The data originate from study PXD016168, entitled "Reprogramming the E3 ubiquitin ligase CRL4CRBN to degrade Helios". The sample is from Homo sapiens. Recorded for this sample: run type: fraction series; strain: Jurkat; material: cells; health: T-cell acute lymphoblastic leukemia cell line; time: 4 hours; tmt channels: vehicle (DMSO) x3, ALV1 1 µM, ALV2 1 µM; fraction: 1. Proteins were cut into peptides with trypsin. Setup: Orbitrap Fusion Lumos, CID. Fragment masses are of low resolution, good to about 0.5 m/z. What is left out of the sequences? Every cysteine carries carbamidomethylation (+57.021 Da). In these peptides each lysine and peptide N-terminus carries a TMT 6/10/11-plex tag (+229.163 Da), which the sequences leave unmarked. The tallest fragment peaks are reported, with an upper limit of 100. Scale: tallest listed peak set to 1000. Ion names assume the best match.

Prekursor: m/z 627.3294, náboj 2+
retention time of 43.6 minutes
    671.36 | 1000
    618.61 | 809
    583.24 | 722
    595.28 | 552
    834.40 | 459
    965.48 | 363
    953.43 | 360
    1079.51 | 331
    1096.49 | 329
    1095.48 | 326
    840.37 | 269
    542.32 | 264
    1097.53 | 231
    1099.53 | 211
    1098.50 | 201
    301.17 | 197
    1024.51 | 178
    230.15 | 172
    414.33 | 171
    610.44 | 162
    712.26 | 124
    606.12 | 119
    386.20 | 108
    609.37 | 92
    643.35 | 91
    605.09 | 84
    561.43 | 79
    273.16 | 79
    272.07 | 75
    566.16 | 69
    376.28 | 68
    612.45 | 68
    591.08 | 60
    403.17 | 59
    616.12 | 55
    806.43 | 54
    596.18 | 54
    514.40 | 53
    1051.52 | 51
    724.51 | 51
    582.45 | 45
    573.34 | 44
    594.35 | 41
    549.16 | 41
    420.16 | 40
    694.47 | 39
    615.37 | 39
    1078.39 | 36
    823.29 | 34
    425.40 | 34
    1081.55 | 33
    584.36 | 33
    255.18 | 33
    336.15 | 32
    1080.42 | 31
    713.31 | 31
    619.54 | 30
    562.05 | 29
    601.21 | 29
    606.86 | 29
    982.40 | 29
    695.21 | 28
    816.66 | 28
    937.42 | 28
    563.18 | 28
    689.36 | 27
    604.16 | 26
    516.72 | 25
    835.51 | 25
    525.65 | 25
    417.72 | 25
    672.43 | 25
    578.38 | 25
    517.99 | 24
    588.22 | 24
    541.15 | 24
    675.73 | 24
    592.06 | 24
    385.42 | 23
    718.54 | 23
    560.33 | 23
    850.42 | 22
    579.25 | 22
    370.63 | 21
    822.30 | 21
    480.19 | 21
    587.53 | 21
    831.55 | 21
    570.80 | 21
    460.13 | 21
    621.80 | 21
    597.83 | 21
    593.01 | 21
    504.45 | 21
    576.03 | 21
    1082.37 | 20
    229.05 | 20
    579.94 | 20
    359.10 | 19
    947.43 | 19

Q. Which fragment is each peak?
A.
420.16 y3
583.24 y4
712.26 y5
840.37 y6
953.43 y7
301.17 b1
414.33 b2
542.32 b3
671.36 b4
834.40 b5
965.48 b6
1079.51 b7
272.07 y2-NH3
403.17 y3-NH3
566.16 y4-NH3
695.21 y5-NH3
822.30 y6-H2O
823.29 y6-NH3
947.43 b6-H2O
273.16 a1
386.20 a2
514.40 a3
643.35 a4
618.61 p-H2O++
584.36 y4 M+1
672.43 b4 M+1
713.31 y5 M+1
835.51 b5 M+1
1080.42 b7 M+1

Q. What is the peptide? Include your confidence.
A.
#1 ALQEYMNR, 99%